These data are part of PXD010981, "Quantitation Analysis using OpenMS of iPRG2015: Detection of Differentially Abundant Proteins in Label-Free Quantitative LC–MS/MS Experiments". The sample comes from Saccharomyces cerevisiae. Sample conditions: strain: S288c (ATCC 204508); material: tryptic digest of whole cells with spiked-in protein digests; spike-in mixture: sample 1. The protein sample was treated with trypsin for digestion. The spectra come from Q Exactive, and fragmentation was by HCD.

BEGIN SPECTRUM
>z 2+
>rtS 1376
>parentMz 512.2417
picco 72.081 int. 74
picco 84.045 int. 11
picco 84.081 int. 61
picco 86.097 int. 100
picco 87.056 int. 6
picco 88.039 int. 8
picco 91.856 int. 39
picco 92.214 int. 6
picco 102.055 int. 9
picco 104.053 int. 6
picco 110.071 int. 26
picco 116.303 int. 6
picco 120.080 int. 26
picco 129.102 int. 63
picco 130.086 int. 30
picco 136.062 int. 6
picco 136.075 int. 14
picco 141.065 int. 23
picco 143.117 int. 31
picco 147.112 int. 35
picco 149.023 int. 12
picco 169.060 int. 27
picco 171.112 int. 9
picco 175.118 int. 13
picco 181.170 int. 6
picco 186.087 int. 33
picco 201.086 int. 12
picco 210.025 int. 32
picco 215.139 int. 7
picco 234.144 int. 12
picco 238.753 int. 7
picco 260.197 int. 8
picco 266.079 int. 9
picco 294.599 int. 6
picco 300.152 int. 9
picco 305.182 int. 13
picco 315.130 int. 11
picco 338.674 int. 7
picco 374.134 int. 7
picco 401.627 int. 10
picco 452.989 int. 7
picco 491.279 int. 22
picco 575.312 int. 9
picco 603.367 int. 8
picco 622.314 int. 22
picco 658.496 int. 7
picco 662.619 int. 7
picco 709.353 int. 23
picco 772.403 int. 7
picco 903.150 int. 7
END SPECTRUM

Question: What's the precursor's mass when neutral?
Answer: 1022.469 Da, found by subtracting 1.00728 from the m/z and multiplying the difference by 2.

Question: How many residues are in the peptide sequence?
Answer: Length: 10 residues.

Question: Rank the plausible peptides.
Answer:
#1 ANESMSVASK [0.99]

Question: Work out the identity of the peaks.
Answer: 72.081 imm(V), 84.045 imm(E-H2O), 84.081 imm(K-NH3), 87.056 imm(N), 102.055 imm(E), 104.053 imm(M), 129.102 y(1)-H2O, 130.086 y(1)-NH3, 147.112 y(1), 169.060 b(2)-NH3, 186.087 b(2), 234.144 y(2), 305.182 y(3), 315.130 b(3), 491.279 y(5), 622.314 y(6), 709.353 y(7)

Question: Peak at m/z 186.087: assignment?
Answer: It is b(2) at m/z 186.087: the first 2 residues (AN), charge 1+.

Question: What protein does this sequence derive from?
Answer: Mitochondrial phosphate carrier protein 2 (PIC2, P40035), residues 245 to 254.

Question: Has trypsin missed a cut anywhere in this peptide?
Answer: None were missed.